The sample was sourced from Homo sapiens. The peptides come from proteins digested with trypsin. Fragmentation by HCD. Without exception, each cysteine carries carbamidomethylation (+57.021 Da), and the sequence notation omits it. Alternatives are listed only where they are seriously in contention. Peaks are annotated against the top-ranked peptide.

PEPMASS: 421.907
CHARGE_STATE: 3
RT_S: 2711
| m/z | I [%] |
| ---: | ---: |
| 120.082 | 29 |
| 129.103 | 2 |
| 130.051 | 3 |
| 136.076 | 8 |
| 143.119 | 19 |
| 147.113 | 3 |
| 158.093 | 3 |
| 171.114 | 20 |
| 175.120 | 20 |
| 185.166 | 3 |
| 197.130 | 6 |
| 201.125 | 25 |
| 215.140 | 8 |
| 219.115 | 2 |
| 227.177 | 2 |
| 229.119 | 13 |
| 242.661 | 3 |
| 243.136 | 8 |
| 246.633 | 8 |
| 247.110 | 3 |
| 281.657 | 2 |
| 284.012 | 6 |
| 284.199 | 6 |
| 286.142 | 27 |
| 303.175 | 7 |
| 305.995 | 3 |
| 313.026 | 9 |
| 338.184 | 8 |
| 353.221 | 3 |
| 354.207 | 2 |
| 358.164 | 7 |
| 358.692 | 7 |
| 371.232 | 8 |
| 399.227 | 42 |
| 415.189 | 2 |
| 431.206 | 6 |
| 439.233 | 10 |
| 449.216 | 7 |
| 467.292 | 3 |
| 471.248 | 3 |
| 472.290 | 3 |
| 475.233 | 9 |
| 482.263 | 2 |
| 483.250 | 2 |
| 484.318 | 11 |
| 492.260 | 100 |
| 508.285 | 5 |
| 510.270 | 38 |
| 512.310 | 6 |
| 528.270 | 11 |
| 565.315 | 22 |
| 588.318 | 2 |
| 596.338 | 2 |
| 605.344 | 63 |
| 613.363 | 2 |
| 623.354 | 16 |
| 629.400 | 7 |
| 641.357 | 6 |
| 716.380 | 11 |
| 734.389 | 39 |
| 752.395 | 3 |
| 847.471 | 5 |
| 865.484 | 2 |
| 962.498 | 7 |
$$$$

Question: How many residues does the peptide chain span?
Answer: It has 11 residues.

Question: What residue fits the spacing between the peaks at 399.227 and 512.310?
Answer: Observed difference: 113.083. Matching residue: leucine or isoleucine (L/I). Residue mass: 113.084.

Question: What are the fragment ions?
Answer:
492.260	y4-H2O
605.344	y5-H2O
399.227	b4
734.389	y6-H2O
510.270	y4
286.142	internal-GLD
201.125	internal-LD-CO
175.120	y1
171.114	b2
143.119	a2
623.354	y5
229.119	internal-LD
484.318	a5
439.233	y3
338.184	y2
371.232	a4
246.633	y4-H2O^2+
136.076	Y immonium
243.136	internal-IE
215.140	internal-IE-CO
962.498	y8-H2O
358.164	internal-DIE
303.175	y5-H2O^2+
512.310	b5
641.357	b6
284.199	b3
847.471	y7-H2O
752.395	y6
158.093	y1-NH3
471.248	internal-LDIE
865.484	y7
613.363	a6

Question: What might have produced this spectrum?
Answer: LGLDIEIATYR
How sure: high, 99%
Other candidates: none